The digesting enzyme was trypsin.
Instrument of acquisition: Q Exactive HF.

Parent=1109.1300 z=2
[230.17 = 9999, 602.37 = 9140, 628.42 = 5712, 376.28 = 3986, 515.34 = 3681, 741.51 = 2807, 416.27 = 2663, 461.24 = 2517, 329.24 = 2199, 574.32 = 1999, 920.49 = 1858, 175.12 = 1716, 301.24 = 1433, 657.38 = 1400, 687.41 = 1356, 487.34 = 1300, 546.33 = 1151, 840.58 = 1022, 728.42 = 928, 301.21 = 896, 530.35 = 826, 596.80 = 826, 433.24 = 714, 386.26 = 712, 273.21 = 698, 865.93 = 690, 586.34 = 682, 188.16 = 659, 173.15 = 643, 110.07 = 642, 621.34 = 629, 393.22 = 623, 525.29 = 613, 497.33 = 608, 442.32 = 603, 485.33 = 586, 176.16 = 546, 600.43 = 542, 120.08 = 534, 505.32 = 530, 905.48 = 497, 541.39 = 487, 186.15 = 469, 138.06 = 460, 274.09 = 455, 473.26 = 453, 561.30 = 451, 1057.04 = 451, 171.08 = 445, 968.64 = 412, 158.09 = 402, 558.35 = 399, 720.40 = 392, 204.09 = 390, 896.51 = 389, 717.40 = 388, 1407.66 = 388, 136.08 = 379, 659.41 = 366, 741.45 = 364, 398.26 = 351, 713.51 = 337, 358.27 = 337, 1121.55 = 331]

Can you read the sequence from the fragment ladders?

With a charge of 2+, the precursor at m/z 1109.1300 amounts to 2216.245 Da as a neutral molecule.

y-ion ladder, read starting at the C-terminus, from H2O plus a proton (19.018):
y1 376.28: +357.26 = K(+229.16)
y2 505.32: +129.04 = E
y3 602.37: +97.05 = P
y4 717.40: +115.03 = D
y6 905.48: +188.08 = a gap (could be G + M, or S + T, in either order)
y8 1121.55: +216.07 = a gap (could be D + T, or E + S, in either order)
From the last y ion to the intact peptide (MH+): 1095.70 = a gap that this step does not resolve

b ions in order from the N-terminus, measured from a proton (1.007):
b1 329.24: +328.23 = V with the terminal +229.16
b2 416.27: +87.03 = S
b3 515.34: +99.07 = V
b4 628.42: +113.08 = L/I
b5 741.51: +113.09 = L/I
b6 840.58: +99.07 = V
b7 968.64: +128.06 = Q

Joining the ladders at b 968.64 and y 1121.55: 128.07 = Q

So far the sequence reads [TMT6plex]-VSVLLVQQ<216.07><188.08>DPEK[TMT6plex], with masses in place of the unread parts. Any L could be I.

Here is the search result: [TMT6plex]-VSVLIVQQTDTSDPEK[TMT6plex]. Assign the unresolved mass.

- TD: calculated 216.075, observed 216.07
- TS: calculated 188.080, observed 188.08
The peptide's calculated mass is 2216.231 Da.

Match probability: 99%
What each peak is: 230.17 is cleaved tag; 301.24 is a1; 329.24 is b1; 358.27 is y1-H2O; 376.28 is y1; 398.26 is b2-H2O; 416.27 is b2; 487.34 is a3; 497.33 is b3-H2O; 505.32 is y2; 515.34 is b3; 600.43 is a4; 602.37 is y3; 628.42 is b4; 713.51 is a5; 717.40 is y4; 741.51 is b5; 840.58 is b6; 905.48 is y6; 968.64 is b7; 1121.55 is y8